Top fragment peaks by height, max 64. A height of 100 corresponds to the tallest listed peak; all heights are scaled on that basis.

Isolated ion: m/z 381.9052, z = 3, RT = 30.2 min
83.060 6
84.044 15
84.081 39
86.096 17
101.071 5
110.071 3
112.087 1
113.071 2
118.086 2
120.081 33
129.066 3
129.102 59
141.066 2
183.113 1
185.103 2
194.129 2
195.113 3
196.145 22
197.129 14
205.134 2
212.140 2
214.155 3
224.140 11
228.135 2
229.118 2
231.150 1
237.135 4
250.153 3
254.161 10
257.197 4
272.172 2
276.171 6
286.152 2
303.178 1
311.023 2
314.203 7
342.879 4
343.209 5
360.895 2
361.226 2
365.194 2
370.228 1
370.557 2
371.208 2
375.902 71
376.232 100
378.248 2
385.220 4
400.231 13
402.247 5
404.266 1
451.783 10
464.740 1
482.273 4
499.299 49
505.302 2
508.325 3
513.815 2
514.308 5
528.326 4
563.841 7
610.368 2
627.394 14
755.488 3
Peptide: QLFKKPRQV (99%)
Modifications: none; Elemental formula: C53H90N16O12; Calculated mass: 1142.6924 Da; Bonds covered: 7 of 8; Source protein: Splicing factor ESS-2 homolog (ESS2, Q96DF8); Protein positions: 236-244; Order not fixed by the main ion series: R7-Q8
Identified fragments: 84.044 is immonium Q-NH3, 84.081 is immonium K-NH3, 86.096 is immonium L/I, 101.071 is a1, 112.087 is immonium R-NH3, 118.086 is y1, 120.081 is immonium F, 214.155 is a2, 224.140 is b2-H2O, 228.135 is y2-H2O, 229.118 is y2-NH3, 250.153 is y4(2+), 254.161 is int. PR, 257.197 is int. KK, 276.171 is int. FK, 314.203 is y5(2+), 361.226 is a3, 371.208 is b3-H2O, 375.902 is p-H2O(3+), 376.232 is p-NH3(3+), 378.248 is y6(2+), 385.220 is y3-NH3, 402.247 is y3, 404.266 is int. FKK, 451.783 is y7(2+), 482.273 is y4-NH3, 499.299 is y4, 505.302 is b8-NH3(2+), 508.325 is y8(2+), 513.815 is b8(2+), 610.368 is y5-NH3, 627.394 is y5, 755.488 is y6

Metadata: Taxon: Homo sapiens. Sample conditions: run type: fraction series; strain: SK-N-MC expressing HLA-A*02:01; material: cells; health: Ewing sarcoma; treatment: interferon gamma; dose: 100 IU/mL; time: 24 h; extract: HLA class I peptides (bb7.2 immunoprecipitation); fraction: 4. Peptides analyzed as is, no protease digest. For these measurements the instrument was Orbitrap Fusion and fragmentation was done by HCD.